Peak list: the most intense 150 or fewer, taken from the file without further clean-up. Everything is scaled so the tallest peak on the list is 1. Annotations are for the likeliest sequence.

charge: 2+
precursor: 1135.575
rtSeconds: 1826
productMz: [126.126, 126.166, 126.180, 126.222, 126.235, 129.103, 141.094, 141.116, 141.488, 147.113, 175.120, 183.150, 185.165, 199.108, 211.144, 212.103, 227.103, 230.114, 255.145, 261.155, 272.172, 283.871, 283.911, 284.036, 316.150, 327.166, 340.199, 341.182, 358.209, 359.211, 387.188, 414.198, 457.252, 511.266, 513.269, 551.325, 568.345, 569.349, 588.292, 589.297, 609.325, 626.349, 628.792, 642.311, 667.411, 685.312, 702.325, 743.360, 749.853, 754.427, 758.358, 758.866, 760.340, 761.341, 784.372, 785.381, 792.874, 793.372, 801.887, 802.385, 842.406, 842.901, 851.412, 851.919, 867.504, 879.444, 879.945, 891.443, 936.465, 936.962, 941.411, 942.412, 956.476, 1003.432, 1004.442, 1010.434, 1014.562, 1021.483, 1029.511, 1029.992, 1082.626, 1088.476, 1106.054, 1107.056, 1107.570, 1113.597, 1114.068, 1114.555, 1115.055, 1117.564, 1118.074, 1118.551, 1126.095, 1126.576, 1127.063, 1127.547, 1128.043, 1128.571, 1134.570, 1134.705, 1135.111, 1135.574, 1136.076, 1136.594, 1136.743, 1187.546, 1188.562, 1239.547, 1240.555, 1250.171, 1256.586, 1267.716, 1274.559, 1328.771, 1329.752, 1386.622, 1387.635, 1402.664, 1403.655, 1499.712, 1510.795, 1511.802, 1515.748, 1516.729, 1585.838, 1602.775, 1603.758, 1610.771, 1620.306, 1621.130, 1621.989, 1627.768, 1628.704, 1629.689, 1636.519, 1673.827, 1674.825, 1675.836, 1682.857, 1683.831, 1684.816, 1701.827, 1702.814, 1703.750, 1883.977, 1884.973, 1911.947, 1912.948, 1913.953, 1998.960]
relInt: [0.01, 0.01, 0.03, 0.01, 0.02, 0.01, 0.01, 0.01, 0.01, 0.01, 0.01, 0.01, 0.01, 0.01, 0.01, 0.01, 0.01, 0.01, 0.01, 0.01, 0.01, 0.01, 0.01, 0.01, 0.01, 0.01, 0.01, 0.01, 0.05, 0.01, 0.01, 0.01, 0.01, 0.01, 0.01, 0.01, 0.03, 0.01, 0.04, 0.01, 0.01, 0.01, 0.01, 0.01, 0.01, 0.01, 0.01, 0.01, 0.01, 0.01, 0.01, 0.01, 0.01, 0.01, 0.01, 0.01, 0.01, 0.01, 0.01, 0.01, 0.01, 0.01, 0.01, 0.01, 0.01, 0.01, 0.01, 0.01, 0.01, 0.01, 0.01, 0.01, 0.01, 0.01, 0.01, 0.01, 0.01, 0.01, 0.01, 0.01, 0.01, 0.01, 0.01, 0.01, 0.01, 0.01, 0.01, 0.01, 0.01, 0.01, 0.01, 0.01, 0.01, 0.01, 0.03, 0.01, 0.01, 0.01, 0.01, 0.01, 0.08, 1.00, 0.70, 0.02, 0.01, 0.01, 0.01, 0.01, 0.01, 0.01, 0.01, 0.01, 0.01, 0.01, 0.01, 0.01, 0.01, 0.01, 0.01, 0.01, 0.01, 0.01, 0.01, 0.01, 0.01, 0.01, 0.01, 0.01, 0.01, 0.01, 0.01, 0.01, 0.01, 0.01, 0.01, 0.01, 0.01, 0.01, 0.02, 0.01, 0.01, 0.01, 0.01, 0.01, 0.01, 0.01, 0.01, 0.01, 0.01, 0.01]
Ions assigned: 175.120 y1, 272.172 y2, 457.252 y5, 588.292 y6, 760.340 y8, 1003.432 y11, 1256.586 y13, 628.792 y13++, 1403.655 y14, 702.325 y14++, 1516.729 y15, 758.866 y15++, 879.444 y17++, 936.465 y18++, 1029.511 y20++, 513.269 b5, 626.349 b6, 867.504 b8, 1014.562 b9, 1267.716 b11, 1510.795 b14, 1682.857 b16, 1998.960 b20, 255.145 y2-NH3, 685.312 y7-H2O, 1239.547 y13-NH3, 1386.622 y14-NH3, 1499.712 y15-NH3, 749.853 y15-H2O++, 1627.768 y16-NH3, 609.325 b6-NH3, 185.165 a2, 1126.576 parent-H2O++, 1127.063 parent-NH3++, 1135.574 parent++, 414.198 IGEN internal, 589.297 y6 M+1, 761.341 y8 M+1, 879.945 y17++ M+1, 936.962 y18++ M+1, 1004.442 y11 M+1, 1136.076 parent++ M+1, 1240.555 y13-NH3 M+1, 1387.635 y14-NH3 M+1, 1511.802 b14 M+1
Likeliest peptide: VIGENIQLFPRGGEGDMGGAPR
P(correct): 0.99
Calculated monoisotopic mass: 2269.1273 Da
Matched intensity: 79%
Protein: Single-stranded DNA-binding protein (Amuc_1863, B2UN66)
Observed mass: 2269.135 Da
Order not shown by the fragments: V1-I2, G3-E4, P10-R11, G12-E14, G15-D16, G18-A20

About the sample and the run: The sample was sourced from Akkermansia muciniphila ATCC BAA-835. Conditions of this sample: strain: MucT (ATCC BAA-835); material: cells; medium: basal medium; treatment: vehicle control; time: 12 h. Proteins were digested with trypsin. Note that the data were acquired on Orbitrap Exploris 480 with HCD fragmentation.